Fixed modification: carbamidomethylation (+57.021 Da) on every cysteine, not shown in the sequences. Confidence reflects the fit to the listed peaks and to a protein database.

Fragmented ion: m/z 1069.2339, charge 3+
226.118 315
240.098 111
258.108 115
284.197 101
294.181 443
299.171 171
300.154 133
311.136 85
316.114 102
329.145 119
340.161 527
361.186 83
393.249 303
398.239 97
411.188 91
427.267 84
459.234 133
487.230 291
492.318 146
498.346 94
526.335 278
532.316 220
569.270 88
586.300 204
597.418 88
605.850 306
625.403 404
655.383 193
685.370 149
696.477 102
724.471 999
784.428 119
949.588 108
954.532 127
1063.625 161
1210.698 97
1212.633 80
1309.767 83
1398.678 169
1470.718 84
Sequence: KGQLVVVPQNFVVAEQAGEEEGLEYVVFK
Probability: 0.99
Runners-up: none
Error: +2.9 ppm; Explained intensity: 90%; Cleavages seen: 15 of 28; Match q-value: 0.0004; Observed mass: 3204.680 Da; Order taken from the database: K1-L4, P8-Q9, V13-A17, G18-E21, G22-L23, F28-K29
Fragment assignments: 226.118: int PQ | 240.098: int EQ-H2O | 258.108: int EQ | 294.181: y2+ | 299.171: int GQL | 300.154: int VAE | 311.136: int AEQ-H2O | 316.114: int GEE | 329.145: int AEQ | 340.161: int PQN | 361.186: int NFV | 393.249: y3+ | 398.239: int GQLV | 427.267: b4+ | 487.230: int PQNF | 492.318: y4+ | 526.335: b5+ | 532.316: b10++ | 586.300: int PQNFV | 605.850: b11++ | 625.403: b6+ | 655.383: y5+ | 685.370: int PQNFVV | 696.477: a7+ | 724.471: b7+ | 784.428: y6+ | 949.588: b9+ | 954.532: y8+ | 1063.625: b10+ | 1210.698: b11+ | 1309.767: b12+ | 1398.678: y12+

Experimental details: Proteins were proteolysed with trypsin. Fragmentation = HCD.